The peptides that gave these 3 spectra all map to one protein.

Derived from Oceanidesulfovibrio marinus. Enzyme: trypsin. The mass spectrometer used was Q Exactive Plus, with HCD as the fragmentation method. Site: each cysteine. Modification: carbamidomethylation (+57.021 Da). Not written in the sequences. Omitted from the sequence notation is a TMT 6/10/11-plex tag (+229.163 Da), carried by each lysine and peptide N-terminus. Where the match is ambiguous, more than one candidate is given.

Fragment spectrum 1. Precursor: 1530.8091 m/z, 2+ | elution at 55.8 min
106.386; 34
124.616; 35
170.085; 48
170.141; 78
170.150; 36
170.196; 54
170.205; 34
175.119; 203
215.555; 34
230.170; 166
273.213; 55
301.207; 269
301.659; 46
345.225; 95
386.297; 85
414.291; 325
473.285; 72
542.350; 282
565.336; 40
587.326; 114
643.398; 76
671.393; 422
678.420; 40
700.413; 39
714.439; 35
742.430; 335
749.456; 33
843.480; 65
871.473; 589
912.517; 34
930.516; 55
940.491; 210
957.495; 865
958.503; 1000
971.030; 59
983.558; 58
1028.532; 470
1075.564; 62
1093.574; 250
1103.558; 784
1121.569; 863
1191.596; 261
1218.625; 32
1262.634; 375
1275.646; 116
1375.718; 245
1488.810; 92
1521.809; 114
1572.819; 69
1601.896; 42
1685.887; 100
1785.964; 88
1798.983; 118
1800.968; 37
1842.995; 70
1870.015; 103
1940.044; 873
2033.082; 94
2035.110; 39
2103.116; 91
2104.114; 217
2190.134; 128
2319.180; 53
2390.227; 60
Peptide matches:
* AIQEAESYPGPSLIIAYAPCINQGIR (very high, 99%)
Annotated peaks: y1 (175.119) | y3 (345.225) | y4 (473.285) | y5 (587.326) | y6 (700.413) | y8 (957.495) | y9 (1028.532) | y10 (1191.596) | y11 (1262.634) | y12 (1375.718) | y13 (1488.810) | y14 (1601.896) | y16 (1785.964) | y17 (1842.995) | y18 (1940.044) | y19 (2103.116) | y20 (2190.134) | y21 (2319.180) | y22 (2390.227) | b1 (301.207) | b2 (414.291) | b3 (542.350) | b4 (671.393) | b5 (742.430) | b6 (871.473) | b7 (958.503) | b8 (1121.569) | b9 (1218.625) | b10 (1275.646) | b13 (1572.819) | b14 (1685.887) | b15 (1798.983) | b16 (1870.015) | b17 (2033.082) | b18 (2104.114) | b7-18 (940.491) | b8-18 (1103.558) | a1 (273.213) | a2 (386.297) | a4 (643.398) | a5 (714.439) | a6 (843.480) | a7 (930.516) | a8 (1093.574) | precursor-18^2 (1521.809) | int PGPSLI (565.336) | intact tag (230.170)

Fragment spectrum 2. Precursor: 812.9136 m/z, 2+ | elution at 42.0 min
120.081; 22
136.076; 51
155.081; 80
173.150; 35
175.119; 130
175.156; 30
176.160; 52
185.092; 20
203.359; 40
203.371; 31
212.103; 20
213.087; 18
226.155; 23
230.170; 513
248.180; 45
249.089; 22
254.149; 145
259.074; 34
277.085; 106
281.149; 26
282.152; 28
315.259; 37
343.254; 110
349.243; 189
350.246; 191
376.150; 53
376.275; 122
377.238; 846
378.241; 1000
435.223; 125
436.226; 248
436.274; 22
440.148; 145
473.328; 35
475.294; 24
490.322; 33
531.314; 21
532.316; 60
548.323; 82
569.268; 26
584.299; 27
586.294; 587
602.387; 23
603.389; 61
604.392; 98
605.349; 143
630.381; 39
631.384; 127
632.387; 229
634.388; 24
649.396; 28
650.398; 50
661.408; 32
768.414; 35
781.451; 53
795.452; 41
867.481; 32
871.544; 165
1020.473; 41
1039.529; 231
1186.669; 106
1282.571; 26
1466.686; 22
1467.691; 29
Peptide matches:
* LFDYVGDPNAER (very high, 99%)
Annotated peaks: y1 (175.119) | y5 (586.294) | y9 (1020.473) | y11 (1282.571) | b1 (343.254) | b2 (490.322) | b3 (605.349) | b4 (768.414) | b5 (867.481) | b7 (1039.529) | y5-17 (569.268) | a1 (315.259) | imm F (120.081) | imm Y (136.076) | intact tag (230.170)

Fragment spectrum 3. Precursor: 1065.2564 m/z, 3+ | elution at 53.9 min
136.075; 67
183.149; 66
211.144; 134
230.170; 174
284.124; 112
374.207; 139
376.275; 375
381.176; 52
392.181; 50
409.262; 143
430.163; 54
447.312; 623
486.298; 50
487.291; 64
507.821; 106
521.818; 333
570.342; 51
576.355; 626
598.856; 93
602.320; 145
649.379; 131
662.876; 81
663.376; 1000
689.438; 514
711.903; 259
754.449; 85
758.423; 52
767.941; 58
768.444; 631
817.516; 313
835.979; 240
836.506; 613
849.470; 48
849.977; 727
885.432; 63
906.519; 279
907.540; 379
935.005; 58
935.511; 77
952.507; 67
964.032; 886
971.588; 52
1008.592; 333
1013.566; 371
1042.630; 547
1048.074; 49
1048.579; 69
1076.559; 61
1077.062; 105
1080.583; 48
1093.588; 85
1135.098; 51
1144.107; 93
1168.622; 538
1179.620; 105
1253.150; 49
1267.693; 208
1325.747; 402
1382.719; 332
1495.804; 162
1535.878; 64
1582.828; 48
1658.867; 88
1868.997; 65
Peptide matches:
* TKEPGAPGEPLYLDVCTAFLEAK (very high, 99%)
Annotated peaks: y1 (376.275) | y2 (447.312) | y3 (576.355) | y4 (689.438) | y5 (836.506) | y6 (907.540) | y7 (1008.592) | y8 (1168.622) | y9 (1267.693) | y10 (1382.719) | y11 (1495.804) | y12 (1658.867) | y14 (1868.997) | y14^2 (935.005) | y17^2 (1076.559) | b3 (817.516) | b3^2 (409.262) | b5 (971.588) | b5^2 (486.298) | b6 (1042.630) | b6^2 (521.818) | b7^2 (570.342) | b8^2 (598.856) | b9 (1325.747) | b9^2 (663.376) | b10^2 (711.903) | b11 (1535.878) | b11^2 (768.444) | b12^2 (849.977) | b13^2 (906.519) | b14^2 (964.032) | b15^2 (1013.566) | b16^2 (1093.588) | b17^2 (1144.107) | b18^2 (1179.620) | b19^2 (1253.150) | b17-18^2 (1135.098) | int PL-28 (183.149) | int PL (211.144) | int EPG (284.124) | int PLY (374.207) | int PGEP (381.176) | int YLD (392.181) | int PLYL (487.291) | int PLYLD (602.320) | imm Y (136.075) | intact tag (230.170) | y14^2 M+1 (935.511) | y17^2 M+1 (1077.062)

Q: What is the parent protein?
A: Pyruvate:ferredoxin oxidoreductase (nifJ, A0ABX6NC80).

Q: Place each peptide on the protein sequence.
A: LFDYVGDPNAER (260-271), TKEPGAPGEPLYLDVCTAFLEAK (330-352), AIQEAESYPGPSLIIAYAPCINQGIR (1056-1081).

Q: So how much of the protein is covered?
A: 5% of the protein: 61 of 1219 residues.